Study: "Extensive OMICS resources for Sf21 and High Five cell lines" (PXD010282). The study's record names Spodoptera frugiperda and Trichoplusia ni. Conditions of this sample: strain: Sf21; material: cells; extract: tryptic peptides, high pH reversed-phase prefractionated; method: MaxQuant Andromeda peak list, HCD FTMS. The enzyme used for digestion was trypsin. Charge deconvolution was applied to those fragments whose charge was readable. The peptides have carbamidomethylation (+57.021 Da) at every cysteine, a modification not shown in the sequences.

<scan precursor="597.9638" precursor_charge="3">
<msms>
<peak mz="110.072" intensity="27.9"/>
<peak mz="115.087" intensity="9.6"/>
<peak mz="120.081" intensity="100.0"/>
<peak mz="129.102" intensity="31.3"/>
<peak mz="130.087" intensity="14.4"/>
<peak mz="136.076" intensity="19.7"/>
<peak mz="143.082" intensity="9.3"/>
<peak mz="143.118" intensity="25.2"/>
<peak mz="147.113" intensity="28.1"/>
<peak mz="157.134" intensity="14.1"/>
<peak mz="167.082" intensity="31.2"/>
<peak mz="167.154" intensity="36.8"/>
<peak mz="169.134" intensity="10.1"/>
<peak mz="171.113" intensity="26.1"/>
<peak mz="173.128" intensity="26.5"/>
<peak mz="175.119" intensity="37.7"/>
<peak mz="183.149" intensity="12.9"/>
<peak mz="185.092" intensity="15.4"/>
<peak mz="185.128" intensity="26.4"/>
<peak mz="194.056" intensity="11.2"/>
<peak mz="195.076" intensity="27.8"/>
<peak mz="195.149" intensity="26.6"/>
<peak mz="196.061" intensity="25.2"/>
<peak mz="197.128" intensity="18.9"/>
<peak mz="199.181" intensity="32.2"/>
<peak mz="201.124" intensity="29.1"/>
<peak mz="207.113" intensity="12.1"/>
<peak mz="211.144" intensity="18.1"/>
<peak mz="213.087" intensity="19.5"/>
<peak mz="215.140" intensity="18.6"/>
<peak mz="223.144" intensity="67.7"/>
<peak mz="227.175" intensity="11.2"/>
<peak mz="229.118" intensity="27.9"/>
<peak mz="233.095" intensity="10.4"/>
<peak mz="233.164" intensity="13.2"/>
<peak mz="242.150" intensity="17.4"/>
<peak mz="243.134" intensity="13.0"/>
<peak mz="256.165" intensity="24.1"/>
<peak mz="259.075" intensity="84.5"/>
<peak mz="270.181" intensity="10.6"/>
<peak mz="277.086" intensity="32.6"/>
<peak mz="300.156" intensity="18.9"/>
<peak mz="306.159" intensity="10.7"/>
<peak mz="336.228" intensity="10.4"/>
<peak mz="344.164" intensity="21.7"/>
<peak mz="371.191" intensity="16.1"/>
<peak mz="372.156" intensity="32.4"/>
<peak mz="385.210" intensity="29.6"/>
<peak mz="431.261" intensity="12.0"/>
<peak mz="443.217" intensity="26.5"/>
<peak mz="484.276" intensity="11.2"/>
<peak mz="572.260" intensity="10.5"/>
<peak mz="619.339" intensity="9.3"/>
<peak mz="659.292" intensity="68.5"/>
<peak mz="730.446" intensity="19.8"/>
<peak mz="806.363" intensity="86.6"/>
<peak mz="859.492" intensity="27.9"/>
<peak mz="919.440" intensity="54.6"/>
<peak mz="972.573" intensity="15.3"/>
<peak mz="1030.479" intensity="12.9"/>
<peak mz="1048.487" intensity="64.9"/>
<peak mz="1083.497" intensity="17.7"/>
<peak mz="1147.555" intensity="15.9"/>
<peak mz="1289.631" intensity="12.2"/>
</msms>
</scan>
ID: EM(+15.99)IIAAVELFSEHMR [99%]
Elemental formula: C78H126N20O24S2
Error: +0.0 ppm
Intensity explained: 61%
Backbone bonds with an ion: 11 of 14
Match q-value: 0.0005
Stretches of unproven order: E1-M2
Fragment assignments: 175.12 -> y1, 306.16 -> y2, 443.22 -> y3, 572.26 -> y4, 659.29 -> y5, 806.36 -> y6, 919.44 -> y7, 1048.49 -> y8, 1147.56 -> y9, 1289.63 -> y11, 277.09 -> b2, 1030.48 -> y8-H2O, 213.09 -> b2-CH4SO, 259.08 -> b2-H2O, 372.16 -> b3-H2O, 115.09 -> int. AA-CO, 143.08 -> int. AA, 143.12 -> int. AV-CO, 157.13 -> int. IA-CO, 171.11 -> int. AV, 185.13 -> int. IA, 199.18 -> int. II-CO, 201.12 -> int. VE-CO, 215.14 -> int. EL-CO, 227.18 -> int. II, 229.12 -> int. VE, 242.15 -> int. AAV, 243.13 -> int. EL, 256.17 -> int. IAA, 300.16 -> int. AVE, 371.19 -> int. AAVE, 110.07 -> immonium H, 120.08 -> immonium F